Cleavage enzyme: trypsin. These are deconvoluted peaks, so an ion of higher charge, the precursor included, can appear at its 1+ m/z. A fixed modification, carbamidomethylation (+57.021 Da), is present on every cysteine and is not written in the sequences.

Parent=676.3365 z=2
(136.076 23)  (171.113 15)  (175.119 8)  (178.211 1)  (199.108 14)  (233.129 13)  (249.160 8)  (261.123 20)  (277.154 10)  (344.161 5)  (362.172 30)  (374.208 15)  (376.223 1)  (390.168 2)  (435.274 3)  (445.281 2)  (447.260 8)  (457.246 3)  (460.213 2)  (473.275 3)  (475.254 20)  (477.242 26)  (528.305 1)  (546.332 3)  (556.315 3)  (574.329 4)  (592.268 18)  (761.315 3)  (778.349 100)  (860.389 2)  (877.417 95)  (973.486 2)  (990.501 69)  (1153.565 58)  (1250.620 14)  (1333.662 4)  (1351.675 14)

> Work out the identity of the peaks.
136.076 Y immonium, 171.113 a2, 175.119 y1, 199.108 b2, 233.129 int PY-CO, 249.160 int YL-CO, 261.123 int PY, 277.154 int YL, 344.161 b3-H2O, 362.172 b3, 374.208 int PYL, 376.223 int YLV, 447.260 a4, 457.246 b4-H2O, 460.213 y4-NH3, 473.275 int PYLV, 475.254 b4, 477.242 y4, 546.332 a5, 556.315 b5-H2O, 574.329 b5, 592.268 y5, 761.315 y6-NH3, 778.349 y6, 860.389 y7-NH3, 877.417 y7, 990.501 y8, 1153.565 y9, 1250.620 y10

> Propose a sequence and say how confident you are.
TPYLVWDNSTR, very strong, 99%

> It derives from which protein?
DnaJ homolog subfamily C member 13 isoform X1 (LOC118265857, A0A9R0DP39, Spodoptera frugiperda), residues 1636 to 1646 (other genes whose proteins hold it: 2).

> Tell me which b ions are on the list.
b2, b3, b4 and b5.